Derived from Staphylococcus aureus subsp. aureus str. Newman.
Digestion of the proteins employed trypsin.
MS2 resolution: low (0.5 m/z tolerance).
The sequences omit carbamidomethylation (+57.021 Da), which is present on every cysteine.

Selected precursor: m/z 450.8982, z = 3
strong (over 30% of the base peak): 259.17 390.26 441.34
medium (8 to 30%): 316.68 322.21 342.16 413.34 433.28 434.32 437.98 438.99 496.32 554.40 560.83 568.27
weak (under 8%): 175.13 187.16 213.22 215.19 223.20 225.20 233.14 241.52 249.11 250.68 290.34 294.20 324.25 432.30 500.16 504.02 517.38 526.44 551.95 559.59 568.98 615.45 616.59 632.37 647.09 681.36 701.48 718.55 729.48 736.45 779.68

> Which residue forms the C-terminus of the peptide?
Arginine (R).

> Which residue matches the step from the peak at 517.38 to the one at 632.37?
The two peaks differ by 114.99; this matches aspartate (D), residue mass 115.03.

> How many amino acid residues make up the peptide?
The peptide has 10 residues.

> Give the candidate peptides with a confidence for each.
ETEVIFDWRR (near certain, 99%)

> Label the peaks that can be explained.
{"y1": 175.13, "y3": 517.38, "y3^2+": 259.17, "y4": 632.37, "y4^2+": 316.68, "y5^2+": 390.26, "y7^2+": 496.32, "y8^2+": 560.83, "y6-H2O^2+": 437.98, "b3-H2O": 342.16, "b4-H2O": 441.34, "b5-H2O": 554.40}

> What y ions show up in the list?
y1, y3, y4, y5, y7 and y8.

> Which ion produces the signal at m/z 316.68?
For m/z 316.68, the assignment is y4^2+: the last 4 residues (DWRR), charge 2+.

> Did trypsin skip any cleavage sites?
1, namely after R9.